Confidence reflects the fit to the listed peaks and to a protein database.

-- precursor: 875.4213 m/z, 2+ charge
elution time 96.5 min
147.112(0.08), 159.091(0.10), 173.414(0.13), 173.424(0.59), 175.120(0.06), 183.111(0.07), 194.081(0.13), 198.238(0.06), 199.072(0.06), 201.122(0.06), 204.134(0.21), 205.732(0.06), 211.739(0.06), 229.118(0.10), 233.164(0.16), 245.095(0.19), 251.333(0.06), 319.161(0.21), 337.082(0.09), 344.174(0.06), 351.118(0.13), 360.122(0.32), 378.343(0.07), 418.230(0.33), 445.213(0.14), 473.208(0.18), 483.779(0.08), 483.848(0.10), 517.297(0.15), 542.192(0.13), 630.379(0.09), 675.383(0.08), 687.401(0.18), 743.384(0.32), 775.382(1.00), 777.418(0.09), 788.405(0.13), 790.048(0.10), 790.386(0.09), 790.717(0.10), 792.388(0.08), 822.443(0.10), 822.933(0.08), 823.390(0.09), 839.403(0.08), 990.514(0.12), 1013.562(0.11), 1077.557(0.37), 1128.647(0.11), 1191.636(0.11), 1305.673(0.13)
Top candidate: EAPM[+15.9949]DISNVM[+15.9949]LVVDGK (99%)
Calculated monoisotopic mass: 1748.8325 Da
Precursor error: -2.5 ppm
Matched intensity: 48%
Protein's organism: [Clostridium] asparagiforme
Order taken from the database: E1-A2, P3-M4, D5-I6, S7-V9
Interpreted peaks:
* 147.112 = y1
* 204.134 = y2
* 319.161 = y3
* 418.230 = y4
* 517.297 = y5
* 630.379 = y6
* 777.418 = y7
* 1077.557 = y10
* 1305.673 = y12
* 775.382 = y14++
* 1013.562 = y10-CH4SO
* 743.384 = y14-CH4SO++
* 542.192 = b5-H2O
* 360.122 = internal-PM[+15.9949]D
* 473.208 = internal-PM[+15.9949]DI

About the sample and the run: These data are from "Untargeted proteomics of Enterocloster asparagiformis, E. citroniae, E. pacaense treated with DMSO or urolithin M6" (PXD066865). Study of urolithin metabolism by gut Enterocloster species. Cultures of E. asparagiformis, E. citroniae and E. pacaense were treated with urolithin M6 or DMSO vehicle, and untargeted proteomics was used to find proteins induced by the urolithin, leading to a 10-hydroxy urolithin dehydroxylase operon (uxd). Sample conditions: material: cell lysate; treatment: vehicle (DMSO); time: 4 h. Digest: trypsin. The measurements were made on Orbitrap Fusion.